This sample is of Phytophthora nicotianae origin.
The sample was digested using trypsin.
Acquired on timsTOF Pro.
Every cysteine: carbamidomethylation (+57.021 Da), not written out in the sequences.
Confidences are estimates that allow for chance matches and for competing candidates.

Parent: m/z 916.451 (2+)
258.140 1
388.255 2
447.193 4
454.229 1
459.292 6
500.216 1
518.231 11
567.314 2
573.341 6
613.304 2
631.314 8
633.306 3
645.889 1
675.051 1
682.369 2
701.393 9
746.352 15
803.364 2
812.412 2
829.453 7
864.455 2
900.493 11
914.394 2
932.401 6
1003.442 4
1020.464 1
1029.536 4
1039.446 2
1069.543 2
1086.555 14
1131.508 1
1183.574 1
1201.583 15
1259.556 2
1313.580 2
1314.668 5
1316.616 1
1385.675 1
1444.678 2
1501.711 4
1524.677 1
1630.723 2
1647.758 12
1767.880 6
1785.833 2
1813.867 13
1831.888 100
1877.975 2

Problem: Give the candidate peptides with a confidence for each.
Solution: ALM(ox)DALDGEAQQNALQK
Confidence: 99%
Not ruled out: nothing close

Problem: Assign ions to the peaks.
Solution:
| m/z | ion |
|---|---|
| 258.14 | y2-NH3 |
| 388.26 | y3 |
| 447.19 | b4 |
| 454.23 | b5-CH4SO |
| 459.29 | y4 |
| 500.22 | b5-H2O |
| 518.23 | b5 |
| 567.31 | b6-CH4SO |
| 573.34 | y5 |
| 613.30 | b6-H2O |
| 631.31 | b6 |
| 701.39 | y6 |
| 746.35 | b7 |
| 803.36 | b8 |
| 812.41 | y7-NH3 |
| 829.45 | y7 |
| 900.49 | y8 |
| 914.39 | b9-H2O |
| 932.40 | b9 |
| 1003.44 | b10 |
| 1029.54 | y9 |
| 1069.54 | y10-NH3 |
| 1086.56 | y10 |
| 1131.51 | b11 |
| 1183.57 | y11-H2O |
| 1201.58 | y11 |
| 1259.56 | b12 |
| 1314.67 | y12 |
| 1630.72 | y15-NH3 |
| 1647.76 | y15 |
| 1831.89 | precursor |